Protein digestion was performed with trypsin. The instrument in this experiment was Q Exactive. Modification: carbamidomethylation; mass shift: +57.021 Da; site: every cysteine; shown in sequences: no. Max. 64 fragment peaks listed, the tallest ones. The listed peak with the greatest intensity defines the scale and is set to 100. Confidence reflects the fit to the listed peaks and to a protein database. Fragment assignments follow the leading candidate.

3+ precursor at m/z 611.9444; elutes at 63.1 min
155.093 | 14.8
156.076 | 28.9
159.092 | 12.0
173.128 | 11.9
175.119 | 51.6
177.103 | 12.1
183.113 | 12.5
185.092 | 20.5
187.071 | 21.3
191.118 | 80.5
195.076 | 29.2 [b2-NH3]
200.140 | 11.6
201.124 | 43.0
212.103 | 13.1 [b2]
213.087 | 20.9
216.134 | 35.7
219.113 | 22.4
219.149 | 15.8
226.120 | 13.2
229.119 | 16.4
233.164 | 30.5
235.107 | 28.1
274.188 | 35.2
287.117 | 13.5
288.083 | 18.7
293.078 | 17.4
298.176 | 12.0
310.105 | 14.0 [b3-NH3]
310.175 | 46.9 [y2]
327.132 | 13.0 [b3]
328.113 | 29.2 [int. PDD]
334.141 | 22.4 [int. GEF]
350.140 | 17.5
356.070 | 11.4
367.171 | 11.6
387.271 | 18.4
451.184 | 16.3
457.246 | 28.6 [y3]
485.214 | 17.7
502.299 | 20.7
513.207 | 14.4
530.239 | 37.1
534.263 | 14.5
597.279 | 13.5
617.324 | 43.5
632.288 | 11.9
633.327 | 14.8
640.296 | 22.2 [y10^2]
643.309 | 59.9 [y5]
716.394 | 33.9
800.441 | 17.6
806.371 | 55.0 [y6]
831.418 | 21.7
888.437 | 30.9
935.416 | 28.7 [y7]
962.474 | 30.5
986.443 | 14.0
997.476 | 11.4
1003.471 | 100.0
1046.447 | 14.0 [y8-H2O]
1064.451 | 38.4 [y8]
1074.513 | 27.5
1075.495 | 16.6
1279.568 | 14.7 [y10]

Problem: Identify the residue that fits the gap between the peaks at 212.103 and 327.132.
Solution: A difference of 115.029 is observed; it matches aspartate (D), residue mass 115.027.

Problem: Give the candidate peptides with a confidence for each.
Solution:
* NPDDISKEEYGEFYK (prob. 99%)